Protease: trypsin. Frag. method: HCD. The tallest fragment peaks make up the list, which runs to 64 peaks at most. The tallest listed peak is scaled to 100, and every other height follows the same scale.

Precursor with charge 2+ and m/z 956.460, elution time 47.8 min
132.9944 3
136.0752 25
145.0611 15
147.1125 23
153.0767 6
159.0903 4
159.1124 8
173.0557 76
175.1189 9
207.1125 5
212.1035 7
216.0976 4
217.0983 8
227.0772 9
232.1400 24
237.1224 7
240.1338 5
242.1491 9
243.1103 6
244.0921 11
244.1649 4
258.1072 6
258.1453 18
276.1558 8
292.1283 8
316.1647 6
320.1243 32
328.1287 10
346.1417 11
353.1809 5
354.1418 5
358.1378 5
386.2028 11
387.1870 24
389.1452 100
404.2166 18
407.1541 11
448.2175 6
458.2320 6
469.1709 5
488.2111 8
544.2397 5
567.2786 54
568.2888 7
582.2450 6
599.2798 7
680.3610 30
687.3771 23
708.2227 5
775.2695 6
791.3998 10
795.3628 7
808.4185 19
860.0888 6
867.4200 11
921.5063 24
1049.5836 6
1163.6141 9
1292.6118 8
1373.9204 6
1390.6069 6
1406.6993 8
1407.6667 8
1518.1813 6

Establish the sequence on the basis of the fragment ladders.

The precursor has m/z 956.460 and charge 2+, which gives a neutral mass of 1910.905 Da.

y ladder, starting at 19.018 for water plus a proton, read from the C-terminus:
y1 147.1125: +128.0947 = K
y2 276.1558: +129.0433 = E
y3 404.2166: +128.0608 = Q
y4 567.2786: +163.0620 = Y
y5 680.3610: +113.0824 = L/I
y6 808.4185: +128.0575 = Q
y7 921.5063: +113.0878 = L/I
y9 1163.6141: +242.1078 = a gap that may be E + L/I, or N + Q (this step gives no order)
y11 1406.6993: +243.0852 = a gap that may be D + Q, or E + N, or G + W (this step gives no order)
Step from the final y ion to the whole peptide (MH+): 505.21 = unidentified residues

Stepping through the b ions from the N-terminus, beginning from a proton (1.007):
b? 173.0557: +172.0484 = a gap that may be D + G (this step gives no order)
b? 320.1243: +147.0686 = F
b? 407.1541: +87.0298 = S

Across the two ladders, b 407.1541 to the complement of y 1406.6993: 99.07 = V

These singly charged ions give only part of the sequence: <172.0484>FSV<243.0852><242.1078>LQLYQEK. Any L could be I.

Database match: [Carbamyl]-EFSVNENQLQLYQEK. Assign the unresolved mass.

172.0484 Da is [Carbamyl]-E, whose residues add up to 172.048.
243.0852 Da is NE, whose residues add up to 243.086.
242.1078 Da is NQ, whose residues add up to 242.102.
Peptide mass: 1910.901 Da (calculated).

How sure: 0.99
Matched peaks: imm(Y) at 136.08, a1 at 145.06, y1 at 147.11, b1 at 173.06, int(NE-CO) at 216.10, int(QL) at 242.15, int(NQ) at 243.11, int(NE) at 244.09, int(QE) at 258.11, y2-H2O at 258.15, y2 at 276.16, a2 at 292.13, b2 at 320.12, int(NEN) at 358.14, y3-H2O at 386.20, y3-NH3 at 387.19, b3-H2O at 389.15, y3 at 404.22, b3 at 407.15, int(FSVN) at 448.22, b4-H2O at 488.21, y4 at 567.28, y5 at 680.36, y6-NH3 at 791.40, y6 at 808.42, y7 at 921.51, y9 at 1163.61, y11 at 1406.70